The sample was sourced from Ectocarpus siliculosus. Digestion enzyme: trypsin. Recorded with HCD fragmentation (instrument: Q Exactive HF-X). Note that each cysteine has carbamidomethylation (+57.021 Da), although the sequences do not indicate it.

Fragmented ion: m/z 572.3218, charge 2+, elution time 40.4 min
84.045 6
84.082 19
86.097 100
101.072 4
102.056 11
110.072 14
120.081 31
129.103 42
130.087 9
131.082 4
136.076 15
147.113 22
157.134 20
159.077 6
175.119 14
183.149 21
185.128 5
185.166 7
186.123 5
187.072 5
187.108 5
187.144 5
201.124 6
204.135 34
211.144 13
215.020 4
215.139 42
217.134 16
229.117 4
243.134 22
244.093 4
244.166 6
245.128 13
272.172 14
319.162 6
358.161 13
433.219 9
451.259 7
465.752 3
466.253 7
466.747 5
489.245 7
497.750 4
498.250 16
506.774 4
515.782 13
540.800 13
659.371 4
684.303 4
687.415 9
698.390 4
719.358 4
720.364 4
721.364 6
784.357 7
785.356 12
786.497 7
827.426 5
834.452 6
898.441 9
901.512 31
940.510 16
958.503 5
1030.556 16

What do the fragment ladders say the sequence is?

In neutral form, the 2+ precursor at m/z 572.3218 has a mass of 1142.629 Da.

The y ions, taken from the C-terminus, build up from water plus a proton (19.018):
y1 147.113: +128.095 = K
y2 204.135: +57.022 = G
y3 319.162: +115.027 = D
y(n) 687.415: +368.253 = a gap that this step does not resolve
y(n) 901.512: +214.097 = a gap consistent with D + V
y(n) 1030.556: +129.044 = E
Step from the last y ion to MH+: 113.08 = L/I

Reading the b ions from the N-terminus, with a proton (1.007) as the start:
b2 243.134: +242.127 = a gap consistent with E + L/I, or K + N
b3 358.161: +115.027 = D
b(n) 940.510: +582.349 = a gap that this step does not resolve
Beyond the last b ion, up to the whole peptide (MH+, less water): 185.12 = a gap consistent with G + K

Given the precursor mass, the b ion at 358.161 and the y ion at 687.415 break bonds that are 99.07 apart: V

Together the steps give LEDV<368.253>DGK, with each open stretch written as its mass. Any L could be I.

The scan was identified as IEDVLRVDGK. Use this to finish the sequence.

LRV weighs 368.254, for the gap of 368.253.
Total: 1142.630 Da calculated, 1142.629 Da from the precursor.

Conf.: 99%
Assigned peaks: 84.045 (imm E-H2O), 84.082 (imm K-NH3), 86.097 (imm L/I), 102.056 (imm E), 129.103 (y1-H2O), 130.087 (y1-NH3), 147.113 (y1), 186.123 (y2-H2O), 187.108 (y2-NH3), 204.135 (y2), 215.139 (a2), 243.134 (b2), 319.162 (y3), 358.161 (b3), 451.259 (y8^2), 506.774 (y9-H2O^2), 515.782 (y9^2), 687.415 (y6), 901.512 (y8), 940.510 (b8), 1030.556 (y9)